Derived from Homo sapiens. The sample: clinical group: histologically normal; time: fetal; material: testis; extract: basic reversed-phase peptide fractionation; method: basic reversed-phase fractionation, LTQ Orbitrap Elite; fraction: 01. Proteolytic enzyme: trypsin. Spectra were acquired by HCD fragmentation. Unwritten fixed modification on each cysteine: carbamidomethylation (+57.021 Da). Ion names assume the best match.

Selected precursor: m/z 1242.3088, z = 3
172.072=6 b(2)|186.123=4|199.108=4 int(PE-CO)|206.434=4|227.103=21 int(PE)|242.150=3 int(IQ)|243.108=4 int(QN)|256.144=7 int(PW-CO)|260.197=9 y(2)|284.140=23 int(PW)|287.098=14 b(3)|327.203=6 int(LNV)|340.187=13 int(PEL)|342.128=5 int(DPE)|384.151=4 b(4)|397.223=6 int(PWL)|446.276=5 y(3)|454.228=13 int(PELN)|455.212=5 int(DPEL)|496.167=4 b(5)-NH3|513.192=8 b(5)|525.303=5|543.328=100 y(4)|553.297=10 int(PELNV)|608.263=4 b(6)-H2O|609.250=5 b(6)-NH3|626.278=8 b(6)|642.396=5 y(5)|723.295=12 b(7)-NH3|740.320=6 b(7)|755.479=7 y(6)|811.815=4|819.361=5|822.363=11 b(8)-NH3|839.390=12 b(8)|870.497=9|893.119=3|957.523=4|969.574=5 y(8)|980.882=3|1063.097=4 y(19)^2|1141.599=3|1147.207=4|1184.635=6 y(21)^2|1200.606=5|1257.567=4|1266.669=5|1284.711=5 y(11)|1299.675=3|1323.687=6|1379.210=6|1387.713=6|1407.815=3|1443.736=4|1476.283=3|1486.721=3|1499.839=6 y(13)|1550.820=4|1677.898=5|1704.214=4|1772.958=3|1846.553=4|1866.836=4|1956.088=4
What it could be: {"NGDPELNVIQNYNEGIIDNLSKDSLVDLVPWLK": 0.99}
Modifications: none | Molecular formula: C166H262N42O55 | Calculated monoisotopic mass: 3723.8996 Da | Precursor mass error: +1.3 ppm | Bonds covered: 17 of 32 | Neutral mass: 3723.905 Da